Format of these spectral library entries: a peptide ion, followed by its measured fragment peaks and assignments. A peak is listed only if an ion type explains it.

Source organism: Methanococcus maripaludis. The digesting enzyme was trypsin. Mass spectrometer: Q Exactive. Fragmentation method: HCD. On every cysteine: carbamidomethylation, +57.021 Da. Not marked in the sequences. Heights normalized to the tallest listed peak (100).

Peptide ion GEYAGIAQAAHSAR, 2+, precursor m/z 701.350
110.072 4 H immonium
129.066 2 AG internal
136.076 83 Y immonium
143.118 4 GI-CO internal
159.077 7 a2
171.114 2 GI internal
175.120 15 y1
187.072 19 b2
200.103 2 AQ internal
207.113 12 YA-CO internal
235.108 11 YA internal
242.151 5 AGI internal
246.157 6 y2
292.130 10 YAG internal
293.114 3 EY internal
313.187 3 IAQ internal
332.125 2 b3-H2O
333.189 14 y3
350.136 37 b3
370.694 2 y7 2+
393.179 3 a4
403.163 3 b4-H2O
406.213 10 y8 2+
421.173 5 b4
450.200 6 a5
460.184 3 b5-H2O
462.755 3 y9 2+
470.249 18 y4
478.195 13 b5
491.266 13 y10 2+
526.786 15 y11 2+
541.286 20 y5
563.281 8 a6
573.270 4 b6-H2O
591.276 4 b6
608.317 11 y12 2+
612.323 31 y6
692.342 3 precursor-H2O 2+
722.372 3 y7-H2O
723.355 4 y7-NH3
740.382 36 y7
794.392 6 y8-NH3
811.419 100 y8
924.503 18 y9
964.501 5 y10-NH3
981.525 66 y10
1052.562 27 y11
1215.624 6 y12
ID confidence: confident

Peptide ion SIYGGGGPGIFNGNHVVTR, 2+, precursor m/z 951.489
136.076 33 Y immonium
155.082 5 GP internal
173.129 32 a2
175.119 24 y1
201.124 18 b2
212.103 3 GGP internal
221.092 4 YG internal
268.166 4 PGI internal
269.125 3 GGGP internal
276.167 27 y2
346.176 3 b3-H2O
364.188 3 b3
375.236 33 y3
403.198 4 b4-H2O
460.220 4 b5-H2O
474.305 17 y4
517.240 4 b6-H2O
522.274 4 y9 2+
529.277 4 PGIFN internal
574.263 8 b7-H2O
578.817 3 y10 2+
586.302 3 PGIFNG internal
611.363 17 y5
646.846 5 y12-H2O 2+
647.342 7 y12-NH3 2+
655.853 38 y12 2+
675.851 5 y13-NH3 2+
684.364 15 y13 2+
712.877 8 y14 2+
725.405 8 y6
728.338 10 b9-H2O
741.386 10 y15 2+
761.385 4 y16-NH3 2+
769.897 19 y16 2+
782.429 30 y7
831.437 3 a10
841.415 9 b10-H2O
842.915 9 y17-NH3 2+
851.428 33 y17 2+
859.433 3 b10
879.445 4 y8-NH3
896.471 35 y8
942.477 11 precursor-H2O 2+
1026.515 11 y9-NH3
1043.539 100 y9
1156.618 11 y10
1213.649 12 y11
1293.674 6 y12-NH3
1310.699 45 y12
1367.720 16 y13
1424.742 13 y14
1428.665 5 b15
1481.761 14 y15
1521.764 3 y16-NH3
1527.734 5 b16
1538.785 30 y16
1626.804 4 b17
1701.841 11 y17
ID confidence: confident